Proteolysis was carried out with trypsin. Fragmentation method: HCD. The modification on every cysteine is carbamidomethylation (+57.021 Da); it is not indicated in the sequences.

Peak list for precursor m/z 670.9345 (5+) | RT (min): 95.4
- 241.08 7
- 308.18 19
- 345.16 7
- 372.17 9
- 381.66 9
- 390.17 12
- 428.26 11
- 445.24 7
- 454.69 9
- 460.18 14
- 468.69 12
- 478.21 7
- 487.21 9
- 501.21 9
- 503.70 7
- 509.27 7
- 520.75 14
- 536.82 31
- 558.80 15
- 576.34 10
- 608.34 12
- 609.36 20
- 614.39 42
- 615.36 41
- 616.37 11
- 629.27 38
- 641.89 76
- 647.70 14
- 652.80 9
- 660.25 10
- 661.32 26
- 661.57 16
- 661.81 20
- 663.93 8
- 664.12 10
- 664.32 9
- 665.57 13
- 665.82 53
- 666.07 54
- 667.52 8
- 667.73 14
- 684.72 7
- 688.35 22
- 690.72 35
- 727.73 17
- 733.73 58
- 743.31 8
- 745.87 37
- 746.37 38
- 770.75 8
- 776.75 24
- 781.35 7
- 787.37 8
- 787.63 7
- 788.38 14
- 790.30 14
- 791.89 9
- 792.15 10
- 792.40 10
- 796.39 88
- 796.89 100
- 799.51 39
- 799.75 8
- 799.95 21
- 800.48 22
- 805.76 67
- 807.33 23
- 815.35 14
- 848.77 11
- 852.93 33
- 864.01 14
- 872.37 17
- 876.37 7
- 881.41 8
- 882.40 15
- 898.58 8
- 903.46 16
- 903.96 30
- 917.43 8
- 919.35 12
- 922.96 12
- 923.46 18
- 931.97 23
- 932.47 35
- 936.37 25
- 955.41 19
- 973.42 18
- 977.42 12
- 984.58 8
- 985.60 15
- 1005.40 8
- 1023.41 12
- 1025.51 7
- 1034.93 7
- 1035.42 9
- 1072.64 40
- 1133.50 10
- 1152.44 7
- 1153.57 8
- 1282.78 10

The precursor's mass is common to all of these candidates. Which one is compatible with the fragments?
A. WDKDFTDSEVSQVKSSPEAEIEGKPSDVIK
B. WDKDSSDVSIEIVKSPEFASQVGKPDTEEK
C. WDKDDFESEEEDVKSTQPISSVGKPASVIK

Choose C, WDKDDFESEEEDVKSTQPISSVGKPASVIK.

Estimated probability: 99%
Assignments:
mz,ion
428.26,y13^3+
445.24,internal KSTQ
460.18,b7-NH3^2+
468.69,b7^2+
503.70,b8-NH3^2+
536.82,y11^2+
576.34,y17^3+
609.36,y18^3+
614.39,y6
641.89,y13^2+
647.70,y19^3+
667.52,p-NH3^5+
667.73,p-NH3^5+ isotope
690.72,y20^3+
733.73,y21^3+
776.75,y22^3+
790.30,b6-NH3
799.51,y8
799.95,y16^2+
805.76,y23^3+
807.33,b6
848.77,y24^3+
864.01,y17^2+
898.58,y9
919.35,b7-NH3
936.37,b7
985.60,y10
1005.40,b8-H2O
1023.41,b8
1034.93,b17^2+
1072.64,y11
1152.44,b9
1282.78,y13